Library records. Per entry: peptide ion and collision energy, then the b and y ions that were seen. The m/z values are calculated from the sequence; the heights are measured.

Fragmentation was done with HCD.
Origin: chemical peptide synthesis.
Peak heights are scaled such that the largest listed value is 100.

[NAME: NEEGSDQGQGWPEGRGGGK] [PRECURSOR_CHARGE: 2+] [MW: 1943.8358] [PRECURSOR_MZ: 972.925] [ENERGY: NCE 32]
m/z (Th)	height [%]	label
244.0928	15	b(2)
318.1772	4	y(4)
373.1354	11	b(3)
474.2783	3	y(5)
531.2997	23	y(6)
632.2158	10	b(6)
657.3209	11	y(13)(2+)
714.8344	4	y(14)(2+)
757.3951	100	y(8)
760.2744	3	b(7)
786.8611	19	y(16)(2+)
851.3824	18	y(17)(2+)
943.4744	11	y(9)
1000.4959	28	y(10)
1002.3759	3	b(10)
1128.5544	4	y(11)
1185.5759	14	y(12)
1188.4552	5	b(11)
1313.6345	13	y(13)

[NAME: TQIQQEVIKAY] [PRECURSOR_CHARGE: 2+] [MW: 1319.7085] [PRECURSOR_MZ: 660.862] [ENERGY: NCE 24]
m/z (Th)	height [%]	label
182.0812	8	y(1)
230.1135	100	b(2)
253.1183	26	y(2)
343.1976	30	b(3)
381.2133	75	y(3)
471.2562	11	b(4)
494.2973	22	y(4)
534.8060	10	b(9)(2+)
546.3084	10	y(9)(2+)
570.3246	76	b(10)(2+)
593.3657	13	y(5)
599.3148	10	b(5)
610.3377	3	y(10)(2+)
722.4083	15	y(6)
728.3574	12	b(6)
827.4258	30	b(7)
850.4669	25	y(7)
940.5098	59	b(8)
978.5255	44	y(8)
1068.6047	7	b(9)
1091.6095	75	y(9)
1139.6418	6	b(10)

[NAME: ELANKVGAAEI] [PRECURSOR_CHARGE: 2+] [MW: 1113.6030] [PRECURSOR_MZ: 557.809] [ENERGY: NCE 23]
m/z (Th)	height [%]	label
132.1019	59	y(1)
243.1339	100	b(2)
261.1445	27	y(2)
314.1711	15	b(3)
332.1816	18	y(3)
392.2216	1	b(8)(2+)
401.2269	2	y(8)(2+)
403.2187	4	y(4)
427.7402	7	b(9)(2+)
428.2140	13	b(4)
436.7455	14	y(9)(2+)
460.2402	18	y(5)
492.2614	35	b(10)(2+)
493.2875	6	y(10)(2+)
556.3090	16	b(5)
559.3086	23	y(6)
655.3774	12	b(6)
687.4036	20	y(7)
712.3988	4	b(7)
783.4359	13	b(8)
801.4465	38	y(8)
854.4730	29	b(9)
872.4836	95	y(9)
983.5156	28	b(10)
985.5677	1	y(10)

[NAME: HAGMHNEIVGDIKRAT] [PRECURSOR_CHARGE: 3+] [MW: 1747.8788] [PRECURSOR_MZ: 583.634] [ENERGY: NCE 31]
m/z (Th)	height [%]	label
120.0655	10	y(1)
209.1033	15	b(2)
267.6157	5	b(5)(2+)
294.6950	5	y(5)(2+)
324.6372	21	b(6)(2+)
347.2037	3	y(3)
352.2085	2	y(6)(2+)
380.7192	6	y(7)(2+)
389.1585	100	b(7)(2+)
397.1653	4	b(4)
430.2534	8	y(8)(2+)
445.7005	38	b(8)(2+)
475.2987	5	y(4)
486.7955	4	y(9)(2+)
495.2347	9	b(9)(2+)
523.7454	2	b(10)(2+)
534.2242	7	b(5)
581.2589	6	b(11)(2+)
588.3828	10	y(5)
608.3383	3	y(11)(2+)
676.8677	5	y(12)(2+)
703.4097	6	y(6)
760.4312	38	y(7)
770.8987	14	y(14)(2+)
777.3097	8	b(7)
806.4172	14	y(15)(2+)
859.4996	36	y(8)
890.3937	5	b(8)
972.5837	8	y(9)
1101.6262	2	y(10)
1161.5106	1	b(11)
1215.6692	2	y(11)

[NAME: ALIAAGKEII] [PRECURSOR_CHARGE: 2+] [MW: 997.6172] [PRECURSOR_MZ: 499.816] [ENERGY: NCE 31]
m/z (Th)	height [%]	label
132.1019	48	y(1)
185.1284	100	b(2)
245.1860	14	y(2)
298.2125	33	b(3)
369.2496	18	b(4)
559.3450	25	y(5)
630.3821	52	y(6)
701.4192	75	y(7)
814.5033	30	y(8)

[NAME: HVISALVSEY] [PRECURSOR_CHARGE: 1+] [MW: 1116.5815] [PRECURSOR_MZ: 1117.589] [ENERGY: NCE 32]
m/z (Th)	height [%]	label
237.1346	86	b(2)
350.2187	50	b(3)
437.2507	18	b(4)
497.2242	2	y(4)
508.2878	75	b(5)
621.3719	100	b(6)
720.4403	49	b(7)
807.4723	16	b(8)
936.5149	8	b(9)

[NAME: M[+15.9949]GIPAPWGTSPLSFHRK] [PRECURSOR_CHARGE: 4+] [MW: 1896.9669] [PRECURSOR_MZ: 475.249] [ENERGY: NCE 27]
m/z (Th)	height [%]	label
147.1128	7	y(1)
147.4291	3	y(3)(3+)
205.0641	5	b(2)
303.2139	2	y(2)
318.1482	37	b(3)
337.6903	3	y(5)(2+)
415.2010	9	b(4)
440.2728	4	y(3)
442.7587	21	y(7)(2+)
471.5860	45	y(12)(3+)
486.2381	32	b(5)
486.2747	15	y(8)(2+)
536.7985	11	y(9)(2+)
565.3093	100	y(10)(2+)
565.3106	100	y(15)(3+)
583.2908	17	b(6)
587.3412	4	y(4)
658.3489	52	y(11)(2+)
674.3733	11	y(5)
706.8753	16	y(12)(2+)
787.4573	2	y(6)
884.5101	8	y(7)
1129.6113	2	y(10)

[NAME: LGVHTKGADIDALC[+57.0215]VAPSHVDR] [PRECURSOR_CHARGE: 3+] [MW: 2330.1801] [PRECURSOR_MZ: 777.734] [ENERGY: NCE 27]
m/z (Th)	height [%]	label
175.1190	18	y(1)
391.2012	22	y(7)(2+)
520.7507	20	y(9)(2+)
554.2933	14	b(11)(2+)
589.8118	49	b(12)(2+)
613.3052	11	y(5)
646.3539	23	b(13)(2+)
710.3580	100	y(6)
726.3692	32	b(14)(2+)
726.8668	21	y(13)(2+)
781.3951	70	y(7)
880.4636	53	y(8)
962.9809	12	y(18)(2+)
1040.4941	59	y(9)
1178.6165	17	b(12)
1291.7004	11	b(13)
1621.8367	11	b(16)

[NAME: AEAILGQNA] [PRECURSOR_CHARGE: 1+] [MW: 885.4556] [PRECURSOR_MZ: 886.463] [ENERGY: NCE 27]
m/z (Th)	height [%]	label
201.0870	9	b(2)
204.0979	16	y(2)
272.1241	52	b(3)
332.1565	16	y(3)
385.2082	100	b(4)
389.1779	19	y(4)
498.2922	37	b(5)
502.2620	52	y(5)
555.3137	12	b(6)
615.3461	12	y(6)
683.3723	19	b(7)
686.3832	8	y(7)
797.4152	10	b(8)
815.4258	1	y(8)

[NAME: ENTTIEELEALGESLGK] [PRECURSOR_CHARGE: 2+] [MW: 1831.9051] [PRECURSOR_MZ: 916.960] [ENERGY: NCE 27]
m/z (Th)	height [%]	label
147.1128	5	y(1)
204.1343	13	y(2)
244.0928	9	b(2)
317.2183	7	y(3)
345.1405	10	b(3)
404.2504	24	y(4)
446.1881	11	b(4)
533.2930	9	y(5)
559.2722	11	b(5)
590.3144	54	y(6)
703.3985	26	y(7)
774.4356	32	y(8)
903.4782	40	y(9)
930.4415	9	b(8)
1016.5623	36	y(10)
1130.5211	10	b(10)
1145.6049	36	y(11)
1274.6475	100	y(12)
1387.7314	32	y(13)
1488.7792	17	y(14)
1589.8269	11	y(15)